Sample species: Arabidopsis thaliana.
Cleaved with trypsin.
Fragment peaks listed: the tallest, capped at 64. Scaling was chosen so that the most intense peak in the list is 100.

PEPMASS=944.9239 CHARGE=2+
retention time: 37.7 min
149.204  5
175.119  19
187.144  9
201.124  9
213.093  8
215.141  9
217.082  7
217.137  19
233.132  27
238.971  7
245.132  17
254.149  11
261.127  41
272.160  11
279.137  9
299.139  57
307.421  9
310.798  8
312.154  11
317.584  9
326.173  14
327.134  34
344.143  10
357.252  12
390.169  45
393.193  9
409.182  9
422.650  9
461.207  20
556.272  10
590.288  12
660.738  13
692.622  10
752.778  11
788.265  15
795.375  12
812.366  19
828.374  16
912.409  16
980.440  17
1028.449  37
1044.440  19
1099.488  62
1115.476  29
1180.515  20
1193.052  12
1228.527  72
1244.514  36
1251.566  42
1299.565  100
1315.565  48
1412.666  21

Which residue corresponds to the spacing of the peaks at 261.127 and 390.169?
The residue matching the gap of 129.042 is glutamate (E), residue mass 129.043.

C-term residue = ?
The residue is arginine (R).

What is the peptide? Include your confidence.
#1 M[Oxidation]LESLAEASEASNFSMR (prob. 0.99)

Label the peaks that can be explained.
175.119: y1, 201.124: internal-SL, 217.082: internal-ES, 233.132: a2, 254.149: internal-SLA-H2O, 261.127: b2, 272.160: internal-SLA, 326.173: b3-CH4SO, 390.169: b3, 393.193: y3, 590.288: b5, 812.366: y7, 1028.449: y9, 1099.488: y10, 1228.527: y11, 1299.565: y12, 1412.666: y13

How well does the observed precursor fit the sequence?
Calculation gives m/z 944.9244, hence an error of -0.5 ppm.

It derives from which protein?
Probable alpha,alpha-trehalose-phosphate synthase [UDP-forming] 7 (TPS7, Q9LMI0), residues 829 to 845.